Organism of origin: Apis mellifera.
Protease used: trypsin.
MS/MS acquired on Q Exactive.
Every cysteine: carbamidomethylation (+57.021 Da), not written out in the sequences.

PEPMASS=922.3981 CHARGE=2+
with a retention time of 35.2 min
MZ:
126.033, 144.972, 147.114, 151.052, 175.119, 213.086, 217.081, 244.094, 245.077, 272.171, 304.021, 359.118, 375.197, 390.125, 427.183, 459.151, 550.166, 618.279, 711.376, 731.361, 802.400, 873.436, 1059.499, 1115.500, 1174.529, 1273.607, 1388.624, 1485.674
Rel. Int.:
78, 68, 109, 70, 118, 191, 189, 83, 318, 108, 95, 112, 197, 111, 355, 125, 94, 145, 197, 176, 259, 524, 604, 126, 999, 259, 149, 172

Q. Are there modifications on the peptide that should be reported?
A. No modification to report.

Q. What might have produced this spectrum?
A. DENPDVDGEAAIQDAER
Confidence in the match: high
Other candidates: none in contention

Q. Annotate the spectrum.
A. y_11 at 1174.53, y_10 at 1059.50, y_8 at 873.44, internal PDVD at 427.18, b_2 at 245.08, y_12 at 1273.61, y_7 at 802.40, y_3 at 375.20, internal PD at 213.09, a_2 at 217.08, y_6 at 731.36, y_14 at 1485.67, y_13 at 1388.62, y_5 at 618.28, y_1 at 175.12, b_3 at 359.12, internal EN at 244.09

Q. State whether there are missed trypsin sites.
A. Count: 0.

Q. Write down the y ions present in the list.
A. y1, y3, y5, y6, y7, y8, y10, y11, y12, y13 and y14.

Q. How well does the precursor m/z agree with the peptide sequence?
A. The computed m/z is 922.4007; the error is therefore -2.8 ppm.